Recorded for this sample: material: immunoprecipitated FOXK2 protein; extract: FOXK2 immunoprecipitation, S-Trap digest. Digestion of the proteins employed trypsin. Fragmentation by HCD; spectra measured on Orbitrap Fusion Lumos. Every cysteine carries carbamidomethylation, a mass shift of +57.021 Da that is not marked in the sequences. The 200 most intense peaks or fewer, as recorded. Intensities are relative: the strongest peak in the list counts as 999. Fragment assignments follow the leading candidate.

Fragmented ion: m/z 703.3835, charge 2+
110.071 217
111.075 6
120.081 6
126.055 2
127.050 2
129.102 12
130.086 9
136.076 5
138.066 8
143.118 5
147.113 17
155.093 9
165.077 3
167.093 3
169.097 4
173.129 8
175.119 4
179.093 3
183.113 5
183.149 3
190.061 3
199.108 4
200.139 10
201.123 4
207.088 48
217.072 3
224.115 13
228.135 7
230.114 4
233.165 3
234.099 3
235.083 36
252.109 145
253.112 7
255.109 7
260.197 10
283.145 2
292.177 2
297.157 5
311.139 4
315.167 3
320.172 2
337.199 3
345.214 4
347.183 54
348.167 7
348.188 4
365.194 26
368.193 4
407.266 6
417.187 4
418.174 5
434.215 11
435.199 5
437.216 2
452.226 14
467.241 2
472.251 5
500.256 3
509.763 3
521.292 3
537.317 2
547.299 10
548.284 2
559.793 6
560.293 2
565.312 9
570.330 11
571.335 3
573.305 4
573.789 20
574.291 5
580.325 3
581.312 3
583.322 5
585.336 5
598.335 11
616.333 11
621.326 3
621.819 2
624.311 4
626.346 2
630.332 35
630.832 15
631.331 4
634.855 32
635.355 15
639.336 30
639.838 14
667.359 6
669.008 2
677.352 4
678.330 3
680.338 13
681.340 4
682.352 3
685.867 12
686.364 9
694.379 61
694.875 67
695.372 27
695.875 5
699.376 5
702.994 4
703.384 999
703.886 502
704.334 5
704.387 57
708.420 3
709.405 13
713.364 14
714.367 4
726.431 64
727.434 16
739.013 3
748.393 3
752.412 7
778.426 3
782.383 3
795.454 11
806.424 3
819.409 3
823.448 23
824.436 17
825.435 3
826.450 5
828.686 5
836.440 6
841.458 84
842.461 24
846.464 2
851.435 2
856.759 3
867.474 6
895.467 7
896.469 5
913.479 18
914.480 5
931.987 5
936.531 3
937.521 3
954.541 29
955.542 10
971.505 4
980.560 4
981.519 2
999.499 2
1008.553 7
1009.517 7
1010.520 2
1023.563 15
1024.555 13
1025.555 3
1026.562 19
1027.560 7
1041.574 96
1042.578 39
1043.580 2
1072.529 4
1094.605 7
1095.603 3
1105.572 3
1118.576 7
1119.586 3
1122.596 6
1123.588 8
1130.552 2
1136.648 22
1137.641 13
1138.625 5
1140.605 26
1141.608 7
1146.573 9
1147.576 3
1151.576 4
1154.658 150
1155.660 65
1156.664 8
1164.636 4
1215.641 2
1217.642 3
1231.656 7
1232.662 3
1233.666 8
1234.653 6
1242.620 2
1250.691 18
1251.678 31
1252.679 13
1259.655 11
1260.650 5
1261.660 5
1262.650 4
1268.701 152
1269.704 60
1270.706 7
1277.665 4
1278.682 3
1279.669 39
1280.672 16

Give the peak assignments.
[(147.113, "y1"), (260.197, "y2"), (407.266, "y3"), (570.330, "y4"), (726.431, "y5"), (841.458, "y6"), (954.541, "y7"), (1041.574, "y8"), (521.292, "y8^2"), (1154.658, "y9"), (1268.701, "y10"), (634.855, "y10^2"), (252.109, "b2"), (365.194, "b3"), (452.226, "b4"), (565.312, "b5"), (680.338, "b6"), (836.440, "b7"), (999.499, "b8"), (500.256, "b8^2"), (1146.573, "b9"), (573.789, "b9^2"), (1259.655, "b10"), (630.332, "b10^2"), (129.102, "y1-H2O"), (130.086, "y1-NH3"), (709.405, "y5-NH3"), (824.436, "y6-NH3"), (937.521, "y7-NH3"), (1023.563, "y8-H2O"), (1136.648, "y9-H2O"), (1250.691, "y10-H2O"), (1251.678, "y10-NH3"), (626.346, "y10-NH3^2"), (234.099, "b2-H2O"), (235.083, "b2-NH3"), (347.183, "b3-H2O"), (348.167, "b3-NH3"), (434.215, "b4-H2O"), (435.199, "b4-NH3"), (547.299, "b5-H2O"), (548.284, "b5-NH3"), (819.409, "b7-NH3"), (1242.620, "b10-NH3"), (621.326, "b10-H2O^2"), (621.819, "b10-NH3^2"), (224.115, "a2"), (337.199, "a3"), (537.317, "a5"), (971.505, "a8"), (1118.576, "a9"), (1231.656, "a10"), (694.379, "prec-H2O^2"), (694.875, "prec-NH3^2"), (703.384, "prec^2"), (173.129, "LS-CO internal"), (183.113, "LS-H2O internal"), (200.139, "NL-CO internal"), (201.123, "LS internal"), (228.135, "NL internal"), (283.145, "YF-CO internal"), (292.177, "RY-CO internal"), (297.157, "NLS-H2O internal"), (311.139, "YF internal"), (315.167, "NLS internal"), (320.172, "RY internal"), (467.241, "RYF internal"), (472.251, "SLN[+0.9840]R internal"), (580.325, "RYFI internal"), (110.071, "H immonium"), (120.081, "F immonium"), (136.076, "Y immonium"), (111.075, "H immonium isotope"), (253.112, "b2 isotope"), (348.188, "b3-H2O isotope"), (571.335, "y4 isotope"), (574.291, "b9^2 isotope"), (630.832, "b10^2 isotope"), (631.331, "b10^2 2nd isotope"), (635.355, "y10^2 isotope"), (681.340, "b6 isotope"), (695.372, "prec-NH3^2 isotope"), (695.875, "prec-NH3^2 2nd isotope"), (703.886, "prec^2 isotope"), (704.387, "prec^2 2nd isotope"), (727.434, "y5 isotope"), (825.435, "y6-NH3 isotope"), (842.461, "y6 isotope"), (955.542, "y7 isotope"), (1042.578, "y8 isotope"), (1043.580, "y8 2nd isotope"), (1119.586, "a9 isotope"), (1147.576, "b9 isotope"), (1155.660, "y9 isotope"), (1156.664, "y9 2nd isotope"), (1232.662, "a10 isotope"), (1252.679, "y10-NH3 isotope"), (1260.650, "b10 isotope"), (1261.660, "b10 2nd isotope"), (1269.704, "y10 isotope"), (1270.706, "y10 2nd isotope")]

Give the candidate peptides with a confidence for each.
HNLSLN[+0.9840]RYFIK (near certain)

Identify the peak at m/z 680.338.
At m/z 680.338: b6, corresponding to the first 6 residues (HNLSLN), charge 1+.